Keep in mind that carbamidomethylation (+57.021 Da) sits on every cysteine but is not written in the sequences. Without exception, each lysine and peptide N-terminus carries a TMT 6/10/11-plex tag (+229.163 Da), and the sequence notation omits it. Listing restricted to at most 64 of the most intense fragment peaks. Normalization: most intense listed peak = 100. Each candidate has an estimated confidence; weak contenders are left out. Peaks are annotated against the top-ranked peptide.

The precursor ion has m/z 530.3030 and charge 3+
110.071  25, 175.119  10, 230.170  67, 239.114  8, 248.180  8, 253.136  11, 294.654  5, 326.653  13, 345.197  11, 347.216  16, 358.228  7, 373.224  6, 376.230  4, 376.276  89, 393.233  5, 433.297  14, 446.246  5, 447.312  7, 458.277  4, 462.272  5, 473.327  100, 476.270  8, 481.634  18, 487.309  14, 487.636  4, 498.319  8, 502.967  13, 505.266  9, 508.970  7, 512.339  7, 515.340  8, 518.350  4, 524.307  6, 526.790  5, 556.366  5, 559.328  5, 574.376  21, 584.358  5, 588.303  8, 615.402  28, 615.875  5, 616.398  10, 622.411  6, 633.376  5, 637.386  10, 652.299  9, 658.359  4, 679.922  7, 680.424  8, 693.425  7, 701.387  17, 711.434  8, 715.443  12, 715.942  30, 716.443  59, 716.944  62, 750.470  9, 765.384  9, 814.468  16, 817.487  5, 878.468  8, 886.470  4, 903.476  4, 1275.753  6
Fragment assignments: y(1) = 376.276, y(2) = 473.327, y(3) = 574.376, y(4) = 711.434, b(1) = 358.228, b(2) = 505.266, b(3) = 652.299, b(4) = 765.384, b(5) = 878.468, y(3)-H2O = 556.366, y(4)-H2O = 693.425, y(4)-H2O^2 = 347.216, b(3)-CH4SO = 588.303, b(4)-CH4SO = 701.387, b(5)-CH4SO = 814.468, precursor-CH4SO^3 = 508.970, imm(H) = 110.071, cleaved tag = 230.170
Proposed peptides:
- QM(ox)M(ox)LIHTPK (very strong, 99%)
Modified residues: oxidation on M2 and oxidation on M3
Chemical formula: C64[13C]8H123N15[15N]2O18S2
Calculated monoisotopic mass: 1587.8883 Da
Precursor mass error: -0.7 ppm
Share of listed intensity explained: 46%
Bonds covered: 8 of 8
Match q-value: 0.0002

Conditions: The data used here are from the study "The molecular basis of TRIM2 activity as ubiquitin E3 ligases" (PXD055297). Species in the dataset: Homo sapiens and Mus musculus. The study identifies ubiquitination substrates of the E3 ligase TRIM2 with ubiquitin-specific proximity labelling and TMT proteomics in transfected HEK293-T cells, maps TMEM106B ubiquitination sites and interactors, and profiles the full proteome of wild type versus TRIM2/TRIM3 double knockout mouse stem cell-derived neurons. Digestion protease: trypsin. The experiment used HCD for fragmentation.